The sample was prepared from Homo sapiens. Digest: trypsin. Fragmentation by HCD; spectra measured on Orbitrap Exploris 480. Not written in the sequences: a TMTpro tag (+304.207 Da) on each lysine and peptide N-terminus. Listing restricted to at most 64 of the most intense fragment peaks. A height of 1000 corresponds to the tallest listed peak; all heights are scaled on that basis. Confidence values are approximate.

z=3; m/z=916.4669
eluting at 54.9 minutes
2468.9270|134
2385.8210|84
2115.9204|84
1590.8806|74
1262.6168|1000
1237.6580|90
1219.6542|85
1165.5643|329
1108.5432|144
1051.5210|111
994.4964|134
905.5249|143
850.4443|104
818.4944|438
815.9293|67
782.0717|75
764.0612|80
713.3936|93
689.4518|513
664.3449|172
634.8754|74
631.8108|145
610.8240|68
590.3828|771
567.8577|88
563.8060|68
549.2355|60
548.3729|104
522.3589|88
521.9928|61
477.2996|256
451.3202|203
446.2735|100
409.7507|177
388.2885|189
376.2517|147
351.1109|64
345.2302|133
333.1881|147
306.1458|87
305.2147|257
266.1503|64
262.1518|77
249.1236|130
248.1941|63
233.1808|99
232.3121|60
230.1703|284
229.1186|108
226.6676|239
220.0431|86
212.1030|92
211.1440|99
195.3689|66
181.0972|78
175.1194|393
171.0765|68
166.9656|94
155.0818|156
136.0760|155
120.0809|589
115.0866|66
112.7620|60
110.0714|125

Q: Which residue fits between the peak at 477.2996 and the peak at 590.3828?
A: Observed 113.0832, residue mass 113.0841, matched to leucine or isoleucine (L/I).

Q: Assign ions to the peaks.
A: [(175.1194, "y1 +R"), (262.1518, "y2 +S"), (333.1881, "y3 +A"), (446.2735, "y4 +I"), (664.3449, "y6 +SM"), (850.4443, "y8 +SV"), (994.4964, "y10 +GS"), (1051.5210, "y11 +G"), (1108.5432, "y12 +G"), (1165.5643, "y13 +G"), (1262.6168, "y14 +P"), (631.8108, "y14^2+"), (376.2517, "b1 +A"), (477.2996, "b2 +T"), (590.3828, "b3 +L"), (689.4518, "b4 +V"), (818.4944, "b5 +E"), (905.5249, "b6 +S"), (1237.6580, "b10"), (1219.6542, "b10-H2O"), (155.0818, "PG internal"), (212.1030, "PGG internal"), (229.1186, "VE internal"), (249.1236, "FT internal"), (306.1458, "GFT internal"), (120.0809, "immonium F"), (305.2147, "cleaved tag")]

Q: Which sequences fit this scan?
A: ATLVESSTSGFTPGGGGSSVSMIASR
Match probability: 99%
Not ruled out: none

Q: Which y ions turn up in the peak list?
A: y1, y2, y3, y4, y6, y8, y10, y11, y12, y13 and y14.